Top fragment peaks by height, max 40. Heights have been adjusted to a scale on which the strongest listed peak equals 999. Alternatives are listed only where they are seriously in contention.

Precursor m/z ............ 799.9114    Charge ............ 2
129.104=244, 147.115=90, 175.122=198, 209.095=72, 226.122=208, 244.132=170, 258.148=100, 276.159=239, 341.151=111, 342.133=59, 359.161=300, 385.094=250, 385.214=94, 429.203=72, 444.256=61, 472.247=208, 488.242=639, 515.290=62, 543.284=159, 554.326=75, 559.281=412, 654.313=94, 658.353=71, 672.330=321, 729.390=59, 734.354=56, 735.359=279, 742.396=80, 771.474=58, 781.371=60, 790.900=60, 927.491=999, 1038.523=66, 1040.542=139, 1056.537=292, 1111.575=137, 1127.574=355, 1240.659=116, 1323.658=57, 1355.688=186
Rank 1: DKDLAEPTAVAPDEK
Assignment confidence: 0.99
Calculated mass: 1597.7835 Da | Matched intensity: 84% | From protein: ATP-dependent helicase/nuclease subunit A (addA, A0AAW8RAB4) | Taxon: Carnobacterium divergens | Measured neutral mass: 1597.808 Da | Residues whose order the peaks leave open: P7-T8, P12-D13
Matched peaks:
129.104	y1-18
147.115	y1
226.122	b2-18
244.132	b2
258.148	y2-18
276.159	y2
341.151	b3-18
342.133	b3-17
359.161	b3
429.203	int. DLAE
472.247	b4
488.242	y4
515.290	a5
543.284	b5
559.281	y5
654.313	b6-18
658.353	y6
672.330	b6
729.390	y7
742.396	y14^2+
790.900	p-18^2+
927.491	y9
1038.523	y10-18
1040.542	b10
1056.537	y10
1111.575	b11
1127.574	y11
1240.659	y12
1323.658	b13
1355.688	y13

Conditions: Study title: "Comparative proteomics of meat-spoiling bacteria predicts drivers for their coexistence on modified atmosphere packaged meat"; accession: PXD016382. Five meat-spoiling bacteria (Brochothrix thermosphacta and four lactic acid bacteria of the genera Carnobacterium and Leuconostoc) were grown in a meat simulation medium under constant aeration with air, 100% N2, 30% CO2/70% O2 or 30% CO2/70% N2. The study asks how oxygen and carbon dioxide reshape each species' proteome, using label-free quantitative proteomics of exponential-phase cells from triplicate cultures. The proteins underwent trypsin digestion. Instrument: Q Exactive HF-X, HCD.